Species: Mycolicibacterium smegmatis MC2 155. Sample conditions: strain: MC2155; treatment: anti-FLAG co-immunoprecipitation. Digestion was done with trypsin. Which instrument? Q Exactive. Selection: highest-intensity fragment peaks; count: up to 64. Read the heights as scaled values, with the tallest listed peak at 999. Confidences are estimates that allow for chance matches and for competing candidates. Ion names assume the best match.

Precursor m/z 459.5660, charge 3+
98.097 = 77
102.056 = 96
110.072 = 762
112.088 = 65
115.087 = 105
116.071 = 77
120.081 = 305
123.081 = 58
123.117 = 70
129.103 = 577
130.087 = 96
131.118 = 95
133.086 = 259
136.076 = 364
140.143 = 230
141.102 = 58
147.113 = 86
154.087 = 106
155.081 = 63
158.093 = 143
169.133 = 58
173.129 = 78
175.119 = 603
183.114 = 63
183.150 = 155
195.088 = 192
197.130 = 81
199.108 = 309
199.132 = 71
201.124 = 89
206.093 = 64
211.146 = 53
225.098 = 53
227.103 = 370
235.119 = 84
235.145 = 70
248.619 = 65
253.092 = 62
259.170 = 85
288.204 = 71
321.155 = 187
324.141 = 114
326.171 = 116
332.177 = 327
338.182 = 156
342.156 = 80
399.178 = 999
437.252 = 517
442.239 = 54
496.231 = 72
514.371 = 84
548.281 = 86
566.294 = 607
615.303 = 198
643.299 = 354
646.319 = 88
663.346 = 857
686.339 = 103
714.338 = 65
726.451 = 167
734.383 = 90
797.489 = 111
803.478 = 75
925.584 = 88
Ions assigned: 175.119 is y1+ +R, 338.182 is y2+ +Y, 437.252 is y3+ +V, 566.294 is y4+ +E, 663.346 is y5+ +P, 332.177 is y5++, 734.383 is y6+ +A, 195.088 is b2+ +HG, 342.156 is b3+ +F, 399.178 is b4+ +G, 496.231 is b5+ +P, 248.619 is b5++, 643.299 is b6+ +F, 714.338 is b7+ +A, 158.093 is y1-NH3+, 321.155 is y2-NH3+, 548.281 is y4-H2O+, 646.319 is y5-NH3+, 615.303 is a6+, 686.339 is a7+, 155.081 is GP internal, 199.108 is PE-CO internal, 227.103 is PE internal, 326.171 is PEV internal, 102.056 is E immonium, 110.072 is H immonium, 112.088 is R-NH3 immonium, 120.081 is F immonium, 136.076 is Y immonium
Proposed sequence: HGFGPFAPEVYR, very strong
Modifications: none
Chemical formula: C66H89N17O16
Precursor error: +6.4 ppm
Explained intensity: 69%
Cleavages seen: 10 of 11
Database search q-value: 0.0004
Precursor neutral mass: 1375.676 Da
Residues whose order the peaks leave open: H1-G2